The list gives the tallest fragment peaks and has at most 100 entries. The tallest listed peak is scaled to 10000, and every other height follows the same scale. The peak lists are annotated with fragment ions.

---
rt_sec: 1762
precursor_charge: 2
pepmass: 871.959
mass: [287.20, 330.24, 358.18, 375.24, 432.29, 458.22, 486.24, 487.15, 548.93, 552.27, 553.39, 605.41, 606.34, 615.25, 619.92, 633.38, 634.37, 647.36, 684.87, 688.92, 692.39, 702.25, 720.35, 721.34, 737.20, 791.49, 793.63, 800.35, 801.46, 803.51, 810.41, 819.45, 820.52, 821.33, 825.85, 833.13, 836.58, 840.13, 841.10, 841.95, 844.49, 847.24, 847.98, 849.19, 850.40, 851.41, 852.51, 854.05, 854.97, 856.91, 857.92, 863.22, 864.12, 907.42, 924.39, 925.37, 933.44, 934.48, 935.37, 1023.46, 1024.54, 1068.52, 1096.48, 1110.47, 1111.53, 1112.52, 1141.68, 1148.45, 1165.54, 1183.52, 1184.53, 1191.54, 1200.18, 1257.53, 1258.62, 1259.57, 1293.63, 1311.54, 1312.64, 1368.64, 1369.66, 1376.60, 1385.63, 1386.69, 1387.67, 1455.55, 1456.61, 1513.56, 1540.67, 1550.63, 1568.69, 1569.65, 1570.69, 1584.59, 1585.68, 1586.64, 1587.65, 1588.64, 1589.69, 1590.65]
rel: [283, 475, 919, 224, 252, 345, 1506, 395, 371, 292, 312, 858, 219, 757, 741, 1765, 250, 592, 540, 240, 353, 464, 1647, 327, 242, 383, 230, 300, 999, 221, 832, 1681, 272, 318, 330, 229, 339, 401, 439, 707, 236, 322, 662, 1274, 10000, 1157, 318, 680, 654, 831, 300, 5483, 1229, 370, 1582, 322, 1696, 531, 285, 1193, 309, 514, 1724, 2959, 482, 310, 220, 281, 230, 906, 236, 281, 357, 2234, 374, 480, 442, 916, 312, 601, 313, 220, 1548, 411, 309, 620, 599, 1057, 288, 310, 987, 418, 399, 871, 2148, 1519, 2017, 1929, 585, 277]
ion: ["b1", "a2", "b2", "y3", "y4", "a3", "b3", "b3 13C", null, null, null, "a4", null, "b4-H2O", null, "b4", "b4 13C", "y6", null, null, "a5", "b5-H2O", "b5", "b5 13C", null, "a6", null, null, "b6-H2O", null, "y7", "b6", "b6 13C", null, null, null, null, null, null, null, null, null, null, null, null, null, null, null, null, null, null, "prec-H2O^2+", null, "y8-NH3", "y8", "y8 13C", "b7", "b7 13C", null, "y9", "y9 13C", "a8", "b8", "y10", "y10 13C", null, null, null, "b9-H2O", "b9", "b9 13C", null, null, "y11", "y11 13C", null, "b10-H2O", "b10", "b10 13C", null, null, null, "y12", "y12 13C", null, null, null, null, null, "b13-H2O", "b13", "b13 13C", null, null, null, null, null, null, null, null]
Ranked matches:
* (tmt)-GAQFSVNYSQGSLR (prob. 0.99)
Monoisotopic mass: 1741.8950 Da; Matched intensity: 51%; Backbone bonds with an ion: 12 of 13; Protein: Quinone oxidoreductase-like protein 2 (Cryzl2, Q3UNZ8); Protein's organism: Mus musculus; Order not fixed by the main ion series: S12-L13

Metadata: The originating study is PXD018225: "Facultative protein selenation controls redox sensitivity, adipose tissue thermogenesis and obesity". Source organism: Mus musculus. Digestion: trypsin. MS2 spectra: CID, acquired on LTQ Orbitrap Velos. Fragment tolerance: 0.5 m/z.